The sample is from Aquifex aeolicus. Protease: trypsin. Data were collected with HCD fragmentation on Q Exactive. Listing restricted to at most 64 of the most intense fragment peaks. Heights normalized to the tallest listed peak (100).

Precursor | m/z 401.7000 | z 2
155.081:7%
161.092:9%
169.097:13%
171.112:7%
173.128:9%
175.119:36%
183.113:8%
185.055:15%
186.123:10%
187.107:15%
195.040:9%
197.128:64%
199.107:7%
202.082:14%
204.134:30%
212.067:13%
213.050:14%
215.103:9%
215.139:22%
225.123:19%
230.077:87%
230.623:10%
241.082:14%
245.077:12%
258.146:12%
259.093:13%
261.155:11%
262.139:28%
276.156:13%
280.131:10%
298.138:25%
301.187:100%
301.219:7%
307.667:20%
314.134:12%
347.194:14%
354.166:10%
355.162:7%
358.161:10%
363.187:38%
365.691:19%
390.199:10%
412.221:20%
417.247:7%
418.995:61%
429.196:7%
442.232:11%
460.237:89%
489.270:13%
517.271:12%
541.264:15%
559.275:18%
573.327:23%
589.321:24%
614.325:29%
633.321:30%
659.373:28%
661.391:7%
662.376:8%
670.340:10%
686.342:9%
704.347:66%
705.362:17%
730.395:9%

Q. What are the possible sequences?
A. DNLPTDK
Estimated confidence: strong, 95%

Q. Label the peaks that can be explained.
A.
* 202.08 = a2
* 212.07 = b2-H2O
* 213.05 = b2-NH3
* 230.08 = b2
* 230.62 = y4++
* 262.14 = y2
* 314.13 = int PTD
* 363.19 = y3
* 442.23 = y4-H2O
* 460.24 = y4
* 541.26 = b5
* 573.33 = y5
* 670.34 = y6-NH3

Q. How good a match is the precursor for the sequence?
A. m/z (calc) = 401.7007; error = -1.7 ppm.